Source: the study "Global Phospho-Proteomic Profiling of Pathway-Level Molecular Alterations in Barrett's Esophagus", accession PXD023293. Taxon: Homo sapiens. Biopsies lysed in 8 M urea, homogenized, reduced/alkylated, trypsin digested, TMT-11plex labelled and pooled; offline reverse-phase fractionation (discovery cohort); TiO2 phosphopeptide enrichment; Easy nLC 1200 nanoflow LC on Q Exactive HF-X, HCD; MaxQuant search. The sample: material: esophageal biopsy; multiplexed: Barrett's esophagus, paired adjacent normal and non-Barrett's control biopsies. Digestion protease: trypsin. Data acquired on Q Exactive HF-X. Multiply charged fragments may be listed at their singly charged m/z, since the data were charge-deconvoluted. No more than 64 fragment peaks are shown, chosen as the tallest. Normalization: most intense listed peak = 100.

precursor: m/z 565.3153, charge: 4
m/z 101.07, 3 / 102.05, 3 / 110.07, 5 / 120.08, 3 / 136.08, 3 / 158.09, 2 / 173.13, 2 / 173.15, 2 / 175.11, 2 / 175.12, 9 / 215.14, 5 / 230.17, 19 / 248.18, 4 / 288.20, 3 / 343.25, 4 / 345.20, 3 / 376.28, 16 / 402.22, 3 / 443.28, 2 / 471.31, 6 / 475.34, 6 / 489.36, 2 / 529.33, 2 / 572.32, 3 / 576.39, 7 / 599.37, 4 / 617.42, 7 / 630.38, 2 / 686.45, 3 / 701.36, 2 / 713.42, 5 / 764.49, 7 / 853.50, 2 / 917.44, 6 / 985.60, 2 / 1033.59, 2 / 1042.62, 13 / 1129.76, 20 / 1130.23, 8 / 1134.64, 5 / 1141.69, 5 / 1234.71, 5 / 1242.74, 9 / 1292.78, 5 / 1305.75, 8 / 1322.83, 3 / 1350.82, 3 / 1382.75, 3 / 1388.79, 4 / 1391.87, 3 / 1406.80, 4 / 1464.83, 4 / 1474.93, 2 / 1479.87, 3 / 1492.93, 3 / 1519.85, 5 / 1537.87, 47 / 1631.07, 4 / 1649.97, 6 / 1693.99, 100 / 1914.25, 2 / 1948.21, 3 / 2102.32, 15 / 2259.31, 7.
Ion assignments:
ion	m/z
imm(E)	102.05
intact tag	230.17
y1	376.28
b3	443.28
b4	572.32
y4	686.45
b5	701.36
b7	917.44
y7	985.60
y8	1042.62
y9	1141.69
y10	1242.74
Best candidate: [+229.1629]-VGGEESEVTVGGLEPGRK[+229.1629], probability 90%
PTMs: a TMT 6/10/11-plex tag on the N-terminus and a TMT 6/10/11-plex tag on K18
Chemical formula: C91[13C]8H166N24[15N]2O33
Theoretical neutral mass: 2257.2320 Da
Intensity explained: 18%
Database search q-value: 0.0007
Protein match: Tenascin-X (TNXB, P22105)
Order not shown by the fragments: V1-G3, S6-E7, G12-E14, P15-R17